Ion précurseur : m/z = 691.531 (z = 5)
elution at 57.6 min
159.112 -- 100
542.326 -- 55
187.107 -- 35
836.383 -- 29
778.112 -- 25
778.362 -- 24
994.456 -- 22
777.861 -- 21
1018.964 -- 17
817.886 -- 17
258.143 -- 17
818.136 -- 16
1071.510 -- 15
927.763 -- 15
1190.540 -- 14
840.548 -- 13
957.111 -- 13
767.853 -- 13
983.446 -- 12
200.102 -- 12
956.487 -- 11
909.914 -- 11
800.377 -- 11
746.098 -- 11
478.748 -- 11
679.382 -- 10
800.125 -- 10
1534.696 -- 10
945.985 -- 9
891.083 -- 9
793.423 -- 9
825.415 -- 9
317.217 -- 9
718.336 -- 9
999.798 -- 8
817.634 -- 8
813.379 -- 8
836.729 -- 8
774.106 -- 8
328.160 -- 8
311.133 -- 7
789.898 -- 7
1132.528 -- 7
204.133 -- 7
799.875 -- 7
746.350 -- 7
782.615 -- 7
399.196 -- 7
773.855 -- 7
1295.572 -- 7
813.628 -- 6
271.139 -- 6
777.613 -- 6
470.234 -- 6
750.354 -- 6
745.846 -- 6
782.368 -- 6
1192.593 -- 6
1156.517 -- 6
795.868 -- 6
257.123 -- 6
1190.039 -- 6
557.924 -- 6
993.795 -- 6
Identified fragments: 204.133 y2 | 317.217 y3 | 159.112 y3^2+ | 542.326 y5 | 679.382 y6 | 793.423 y7 | 956.487 y8 | 478.748 y8^2+ | 1071.510 y9 | 1534.696 y13 | 767.853 y13^2+ | 836.383 y14^2+ | 557.924 y14^3+ | 909.914 y15^2+ | 983.446 y16^2+ | 1018.964 y17^2+ | 1132.528 y19^2+ | 1190.039 y20^2+ | 957.111 y24^3+ | 999.798 y25^3+ | 187.107 b2 | 258.143 b3 | 470.234 y8-17^2+ | 200.102 internal-AQ | 257.123 internal-QQ | 271.139 internal-AAQ | 328.160 internal-AQQ | 399.196 internal-AAQQ | 1190.540 y20^2+ isotope
First choice: SVAAQQAQYKDQVAFFHGC[+57.0215]FVN[+0.9840]YNHPQLGK (high)
Molecular formula: C156H225N43O45S; Backbone bonds with an ion: 18 of 29; Precursor neutral mass: 3452.619 Da

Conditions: Cleavage enzyme: trypsin. Fragmentation was carried out by HCD, with Orbitrap Fusion Lumos as the instrument.